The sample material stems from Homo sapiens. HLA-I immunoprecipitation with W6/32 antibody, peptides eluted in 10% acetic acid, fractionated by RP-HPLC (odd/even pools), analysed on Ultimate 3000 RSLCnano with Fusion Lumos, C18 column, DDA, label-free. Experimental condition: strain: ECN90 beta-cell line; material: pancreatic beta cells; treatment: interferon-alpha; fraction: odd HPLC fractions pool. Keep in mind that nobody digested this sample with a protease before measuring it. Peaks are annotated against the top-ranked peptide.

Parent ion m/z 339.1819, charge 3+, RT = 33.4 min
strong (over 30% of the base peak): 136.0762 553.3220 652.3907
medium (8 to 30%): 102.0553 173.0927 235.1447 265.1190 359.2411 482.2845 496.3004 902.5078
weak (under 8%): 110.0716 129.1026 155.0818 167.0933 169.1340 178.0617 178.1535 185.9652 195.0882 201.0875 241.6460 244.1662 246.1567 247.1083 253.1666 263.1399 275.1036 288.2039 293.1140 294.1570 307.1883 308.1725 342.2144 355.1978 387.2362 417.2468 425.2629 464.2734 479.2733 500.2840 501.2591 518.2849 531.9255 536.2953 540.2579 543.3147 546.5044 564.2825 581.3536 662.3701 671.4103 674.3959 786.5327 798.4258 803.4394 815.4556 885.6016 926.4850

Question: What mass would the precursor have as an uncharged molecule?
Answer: Neutral mass = 3 × (m/z − 1.00728) = 1014.524 Da.

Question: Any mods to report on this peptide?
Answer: No, none to report.

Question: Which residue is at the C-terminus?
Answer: The residue is alanine (A).

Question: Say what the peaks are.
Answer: 246.1567 (y2); 359.2411 (y3); 496.3004 (y4); 553.3220 (y5); 652.3907 (y6); 815.4556 (y7); 201.0875 (b2); 926.4850 (b8); 342.2144 (y3-NH3); 479.2733 (y4-NH3); 536.2953 (y5-NH3); 798.4258 (y7-NH3); 173.0927 (a2); 167.0933 (GH-CO internal); 195.0882 (GH internal); 235.1447 (YV-CO internal); 263.1399 (YV internal); 265.1190 (EY-CO internal); 275.1036 (EY-H2O internal); 293.1140 (EY internal); 294.1570 (VGH internal); 308.1725 (GHL internal); 464.2734 (GHLR internal); 102.0553 (E immonium); 110.0716 (H immonium); 136.0762 (Y immonium)

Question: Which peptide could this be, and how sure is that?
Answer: AEYVGHLRA (prob. 0.99)

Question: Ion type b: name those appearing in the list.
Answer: b2 and b8.

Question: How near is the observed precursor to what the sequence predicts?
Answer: By calculation the m/z is 339.1822, which means an error of -0.8 ppm.